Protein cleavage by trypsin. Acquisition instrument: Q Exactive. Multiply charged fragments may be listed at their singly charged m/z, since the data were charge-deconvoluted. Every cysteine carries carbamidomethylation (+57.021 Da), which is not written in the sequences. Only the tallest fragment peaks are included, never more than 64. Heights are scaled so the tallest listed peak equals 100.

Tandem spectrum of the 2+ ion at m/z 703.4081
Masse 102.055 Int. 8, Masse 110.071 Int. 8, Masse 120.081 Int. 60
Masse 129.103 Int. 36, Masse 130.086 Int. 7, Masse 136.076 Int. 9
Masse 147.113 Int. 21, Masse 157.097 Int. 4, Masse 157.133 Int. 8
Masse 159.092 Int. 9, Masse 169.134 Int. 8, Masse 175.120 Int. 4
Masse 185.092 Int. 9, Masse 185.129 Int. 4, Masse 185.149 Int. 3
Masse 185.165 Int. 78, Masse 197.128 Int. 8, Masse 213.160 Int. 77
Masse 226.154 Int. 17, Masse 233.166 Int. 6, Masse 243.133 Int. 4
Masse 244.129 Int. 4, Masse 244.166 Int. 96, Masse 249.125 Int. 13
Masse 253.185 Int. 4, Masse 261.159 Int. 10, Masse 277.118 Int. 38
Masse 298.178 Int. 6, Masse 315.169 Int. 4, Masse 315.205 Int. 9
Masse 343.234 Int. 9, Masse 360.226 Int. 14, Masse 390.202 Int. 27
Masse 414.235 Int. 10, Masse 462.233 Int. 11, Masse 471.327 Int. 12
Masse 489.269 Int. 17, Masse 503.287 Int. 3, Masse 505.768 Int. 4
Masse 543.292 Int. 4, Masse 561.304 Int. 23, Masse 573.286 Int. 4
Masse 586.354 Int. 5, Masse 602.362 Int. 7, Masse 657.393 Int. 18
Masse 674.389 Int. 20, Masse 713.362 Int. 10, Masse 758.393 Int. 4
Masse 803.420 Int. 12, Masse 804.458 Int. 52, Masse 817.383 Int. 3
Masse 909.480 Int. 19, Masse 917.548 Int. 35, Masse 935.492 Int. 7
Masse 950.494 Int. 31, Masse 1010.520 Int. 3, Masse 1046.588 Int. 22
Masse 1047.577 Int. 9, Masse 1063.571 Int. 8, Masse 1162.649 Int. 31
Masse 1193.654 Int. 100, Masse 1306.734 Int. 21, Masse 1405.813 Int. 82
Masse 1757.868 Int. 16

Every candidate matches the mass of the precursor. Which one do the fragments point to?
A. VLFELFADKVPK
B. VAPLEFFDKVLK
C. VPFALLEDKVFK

Option A. Matched b and y ions: 18 for A, 2 for B and 3 for C.

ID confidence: 99%
Matched peaks: {"y10": 1193.654, "y2": 244.166, "parent": 1405.813, "a2": 185.165, "b2": 213.160, "imm F": 120.081, "y7": 804.458, "int(FE)": 277.118, "y1-H2O": 129.103, "y8": 917.548, "b10": 1162.649, "int(LFE)": 390.202, "y9": 1046.588, "y11": 1306.734, "y1": 147.113, "y6": 657.393, "b4": 489.269, "y2-H2O": 226.154, "b3": 360.226, "int(FE-CO)": 249.125, "y4": 471.327, "int(FADK)": 462.233, "int(LF)": 261.159, "int(ADKV)": 414.235, "y3": 343.234, "int(VP-CO)": 169.134, "b9": 1063.571, "int(VP)": 197.128, "imm E": 102.055, "b8": 935.492, "y1-NH3": 130.086, "b5": 602.362, "int(LF-CO)": 233.166, "y5": 586.354, "int(EL)": 243.133, "int(DK)": 244.129, "int(LFEL)": 503.287}